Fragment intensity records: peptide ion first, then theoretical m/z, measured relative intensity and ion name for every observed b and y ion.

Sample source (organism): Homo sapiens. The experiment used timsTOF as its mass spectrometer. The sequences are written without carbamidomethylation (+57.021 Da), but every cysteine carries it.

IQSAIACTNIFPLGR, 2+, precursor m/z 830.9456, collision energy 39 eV
232.140 <0.103> "y2";
242.150 <0.324> "b2";
329.182 <0.171> "b3";
345.224 <0.064> "y3";
400.219 <0.208> "b4";
442.277 <1.000> "y4";
513.303 <0.244> "b5";
584.340 <0.202> "b6";
589.346 <0.575> "y5";
702.430 <0.196> "y6";
744.371 <0.102> "b7";
816.473 <0.050> "y7";
845.419 <0.106> "b8";
917.520 <0.173> "y8";
959.461 <0.077> "b9";
1072.546 <0.116> "b10";
1077.551 <0.220> "y9";
1148.588 <0.245> "y10";
1219.614 <0.053> "b11";
1261.672 <0.092> "y11";
1332.709 <0.044> "y12";
1419.741 <0.154> "y13";
1429.751 <0.051> "b13"

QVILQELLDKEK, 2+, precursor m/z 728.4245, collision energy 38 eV
228.134 <0.699> "b2";
276.155 <0.614> "y2";
341.218 <1.000> "b3";
404.250 <0.470> "y3";
519.277 <0.946> "y4";
582.361 <0.199> "b5";
632.361 <0.832> "y5";
711.404 <0.380> "b6";
745.445 <0.398> "y6";
874.488 <0.235> "y7";
1002.547 <0.265> "y8";
1052.599 <0.163> "b9";
1115.631 <0.313> "y9";
1228.715 <0.241> "y10";
1327.783 <0.199> "y11"

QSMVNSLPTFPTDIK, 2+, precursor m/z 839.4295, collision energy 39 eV
347.138 <0.658> "b3";
446.207 <0.570> "b4";
560.250 <0.477> "b5";
573.324 <0.456> "y5";
647.282 <0.181> "b6";
760.366 <0.270> "b7";
821.440 <0.223> "y7";
918.493 <1.000> "y8";
1031.577 <0.161> "y9";
1118.609 <0.368> "y10";
1232.652 <0.140> "y11";
1331.721 <0.207> "y12"

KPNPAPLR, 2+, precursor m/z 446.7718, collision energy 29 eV
226.155 <0.163> "b2";
340.198 <0.286> "b3";
385.256 <0.465> "y3";
437.251 <0.339> "b4";
456.293 <0.332> "y4";
553.346 <1.000> "y5";
667.389 <0.565> "y6";
718.425 <0.103> "b7";
764.441 <0.934> "y7"

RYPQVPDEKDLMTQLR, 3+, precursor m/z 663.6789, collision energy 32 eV
288.203 <0.633> "y2";
320.172 <0.921> "b2";
416.262 <0.496> "y3";
502.781 <0.619> "y8 2+";
517.309 <0.425> "y4";
545.283 <0.690> "b4";
567.303 <0.950> "y9 2+";
614.801 <0.201> "b10 2+";
644.352 <0.755> "b5";
648.350 <0.259> "y5";
671.344 <1.000> "b11 2+";
673.343 <0.827> "y11 2+";
761.434 <0.439> "y6";
851.417 <0.360> "b14 2+";
856.431 <0.194> "b7";
876.461 <0.302> "y7";
985.474 <0.410> "b8"

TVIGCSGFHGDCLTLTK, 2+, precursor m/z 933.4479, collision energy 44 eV
248.160 <0.424> "y2";
314.207 <0.424> "b3";
371.229 <0.260> "b4";
462.292 <1.000> "y4";
531.260 <0.418> "b5";
575.376 <0.442> "y5";
618.292 <0.570> "b6";
675.313 <0.242> "b7";
735.407 <0.406> "y6";
850.434 <0.661> "y7";
907.455 <0.242> "y8";
959.440 <0.249> "b9";
1044.514 <0.545> "y9";
1131.489 <0.558> "b11";
1191.583 <0.164> "y10";
1248.604 <0.606> "y11";
1335.636 <0.218> "y12";
1618.735 <0.127> "b15"

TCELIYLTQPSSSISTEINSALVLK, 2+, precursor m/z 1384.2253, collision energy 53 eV
359.265 <0.377> "y3";
391.128 <0.226> "b3";
504.212 <0.726> "b4";
617.296 <0.384> "b5";
630.419 <0.329> "y6";
744.461 <0.212> "y7";
780.360 <0.219> "b6";
857.545 <0.226> "y8";
893.444 <0.438> "b7";
994.491 <0.603> "b8";
1122.550 <0.336> "b9";
1174.668 <0.527> "y11";
1374.784 <0.712> "y13";
1480.699 <1.000> "b13";
1645.901 <0.294> "y16"

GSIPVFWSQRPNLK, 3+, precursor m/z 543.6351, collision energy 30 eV
471.293 <0.256> "y4";
514.785 <0.384> "y8 2+";
579.806 <0.704> "b10 2+";
588.320 <0.576> "y9 2+";
601.334 <0.582> "b6";
627.394 <0.244> "y5";
637.854 <0.314> "y10 2+";
686.380 <1.000> "y11 2+";
742.922 <0.523> "y12 2+";
755.452 <0.459> "y6";
842.484 <0.535> "y7";
1028.564 <0.587> "y8";
1158.605 <0.186> "b10";
1175.632 <0.500> "y9";
1274.700 <0.215> "y10"